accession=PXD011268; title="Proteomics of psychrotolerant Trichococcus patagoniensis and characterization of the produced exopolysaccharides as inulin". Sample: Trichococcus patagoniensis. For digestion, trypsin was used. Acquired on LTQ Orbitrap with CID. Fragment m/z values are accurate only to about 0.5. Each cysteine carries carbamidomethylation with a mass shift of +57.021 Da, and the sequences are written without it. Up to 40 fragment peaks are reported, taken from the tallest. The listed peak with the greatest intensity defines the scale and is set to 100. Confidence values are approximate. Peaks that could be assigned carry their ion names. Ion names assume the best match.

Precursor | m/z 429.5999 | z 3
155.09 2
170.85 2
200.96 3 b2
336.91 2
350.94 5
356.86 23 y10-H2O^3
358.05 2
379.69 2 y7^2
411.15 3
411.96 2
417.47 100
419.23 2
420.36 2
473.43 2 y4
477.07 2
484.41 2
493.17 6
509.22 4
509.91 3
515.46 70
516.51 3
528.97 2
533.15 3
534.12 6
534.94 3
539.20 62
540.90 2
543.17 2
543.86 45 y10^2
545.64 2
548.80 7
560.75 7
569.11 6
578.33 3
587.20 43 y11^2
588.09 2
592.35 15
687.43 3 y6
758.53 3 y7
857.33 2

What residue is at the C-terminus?
Lysine (K)

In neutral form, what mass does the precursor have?
Take the m/z, subtract 1.00728, multiply what remains by 3, and you get 1285.778 Da.

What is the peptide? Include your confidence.
LSTQVATILRGK, probability 0.99

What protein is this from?
Large ribosomal subunit protein uL13 (rplM, A0A2T5IHD5), residues 29 to 40.

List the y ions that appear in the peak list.
y4, y6, y7, y10 and y11.

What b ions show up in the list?
b2.